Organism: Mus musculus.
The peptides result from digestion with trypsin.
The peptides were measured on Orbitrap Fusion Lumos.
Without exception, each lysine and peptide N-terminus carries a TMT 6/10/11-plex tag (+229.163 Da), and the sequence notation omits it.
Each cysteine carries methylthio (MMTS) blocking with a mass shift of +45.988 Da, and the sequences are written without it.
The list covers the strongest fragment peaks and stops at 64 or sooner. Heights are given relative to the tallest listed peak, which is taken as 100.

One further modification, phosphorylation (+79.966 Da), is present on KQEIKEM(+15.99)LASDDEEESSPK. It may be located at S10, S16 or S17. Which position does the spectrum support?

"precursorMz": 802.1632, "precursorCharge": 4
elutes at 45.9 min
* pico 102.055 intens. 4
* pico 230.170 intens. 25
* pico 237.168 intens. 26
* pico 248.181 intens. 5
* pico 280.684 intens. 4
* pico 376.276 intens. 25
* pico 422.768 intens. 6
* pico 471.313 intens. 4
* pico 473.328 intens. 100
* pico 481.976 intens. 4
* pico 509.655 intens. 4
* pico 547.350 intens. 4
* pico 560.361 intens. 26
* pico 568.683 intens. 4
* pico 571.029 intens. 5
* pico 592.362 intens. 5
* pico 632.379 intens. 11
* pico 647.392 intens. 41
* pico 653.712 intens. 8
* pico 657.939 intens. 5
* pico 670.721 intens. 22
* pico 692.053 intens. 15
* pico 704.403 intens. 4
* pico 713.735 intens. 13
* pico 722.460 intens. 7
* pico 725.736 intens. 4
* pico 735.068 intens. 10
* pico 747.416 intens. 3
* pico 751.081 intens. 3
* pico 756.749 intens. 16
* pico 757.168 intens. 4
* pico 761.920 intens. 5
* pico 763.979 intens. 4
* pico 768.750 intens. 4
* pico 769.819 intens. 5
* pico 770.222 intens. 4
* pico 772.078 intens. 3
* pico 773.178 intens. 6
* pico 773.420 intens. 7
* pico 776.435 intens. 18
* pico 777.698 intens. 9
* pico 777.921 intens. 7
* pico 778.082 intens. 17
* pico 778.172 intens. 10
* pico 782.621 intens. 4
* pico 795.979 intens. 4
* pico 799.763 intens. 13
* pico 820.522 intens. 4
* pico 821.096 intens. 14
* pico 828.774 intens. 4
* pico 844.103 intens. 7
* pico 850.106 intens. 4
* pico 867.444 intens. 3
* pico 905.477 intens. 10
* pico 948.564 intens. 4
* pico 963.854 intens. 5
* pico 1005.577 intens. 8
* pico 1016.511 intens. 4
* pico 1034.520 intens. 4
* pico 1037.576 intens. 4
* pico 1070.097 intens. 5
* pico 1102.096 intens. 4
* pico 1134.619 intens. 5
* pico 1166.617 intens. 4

Supporting ion data: y4 at 647.392, y5 at 776.435 and y6 at 905.477. Fit: S10, not S16. S10 accounts for y3 at 560.361, y4 at 647.392 and y5 at 776.435, which S17 cannot do. The modification sits at S10, so the peptide is KQEIKEM(+15.99)LAS(+79.97)DDEEESSPK.

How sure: almost certain, 99%
Assigned peaks: 376.276 -> y1 | 473.328 -> y2 | 237.168 -> y2 2+ | 560.361 -> y3 | 280.684 -> y3 2+ | 647.392 -> y4 | 776.435 -> y5 | 905.477 -> y6 | 1034.520 -> y7 | 422.768 -> b3 2+ | 657.939 -> b5 2+ | 722.460 -> b6 2+ | 481.976 -> b6 3+ | 795.979 -> b7 2+ | 568.683 -> b8 3+ | 592.362 -> b9 3+ | 1016.511 -> y7-H2O | 1037.576 -> b12-H3PO4 2+ | 1102.096 -> b13-H3PO4 2+ | 1166.617 -> b14-H3PO4 2+ | 102.055 -> immonium E | 230.170 -> intact tag